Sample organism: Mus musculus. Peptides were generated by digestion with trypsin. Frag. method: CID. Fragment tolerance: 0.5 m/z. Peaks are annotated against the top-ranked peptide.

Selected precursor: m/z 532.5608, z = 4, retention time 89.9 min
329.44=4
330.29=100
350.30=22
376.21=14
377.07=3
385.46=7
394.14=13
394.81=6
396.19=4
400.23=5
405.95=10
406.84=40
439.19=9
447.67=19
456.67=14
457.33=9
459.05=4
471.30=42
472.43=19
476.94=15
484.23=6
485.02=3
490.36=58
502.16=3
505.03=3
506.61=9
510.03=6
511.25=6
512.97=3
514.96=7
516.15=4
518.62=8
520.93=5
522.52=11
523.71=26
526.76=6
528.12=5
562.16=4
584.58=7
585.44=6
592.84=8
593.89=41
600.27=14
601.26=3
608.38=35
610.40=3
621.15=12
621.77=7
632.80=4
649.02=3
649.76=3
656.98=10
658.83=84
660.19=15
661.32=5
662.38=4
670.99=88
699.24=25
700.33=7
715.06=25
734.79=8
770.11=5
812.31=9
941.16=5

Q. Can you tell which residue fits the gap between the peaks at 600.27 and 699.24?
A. The residue matching the gap of 98.97 is valine (V), residue mass 99.07.

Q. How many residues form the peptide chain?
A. A total of 15 residues.

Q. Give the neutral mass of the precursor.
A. Neutral mass = 4 × (m/z − 1.00728) = 2126.214 Da.

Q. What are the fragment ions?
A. 330.29 is y3^2+, 350.30 is b5^2+, 376.21 is y1, 377.07 is y1 isotope, 394.14 is y4^2+, 396.19 is b2-H2O, 406.84 is b6^2+, 471.30 is b7^2+, 562.16 is y2, 592.84 is b9^2+, 593.89 is y8^2+, 600.27 is b4, 601.26 is b4 isotope, 621.15 is b10^2+, 658.83 is y9^2+, 670.99 is b11^2+, 699.24 is b5, 700.33 is b5 isotope, 715.06 is y10^2+, 734.79 is b12^2+, 812.31 is b6

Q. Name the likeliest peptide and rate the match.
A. [TMT6plex]-ALSVVLEQDGVQPWK[TMT6plex] (prob. 99%)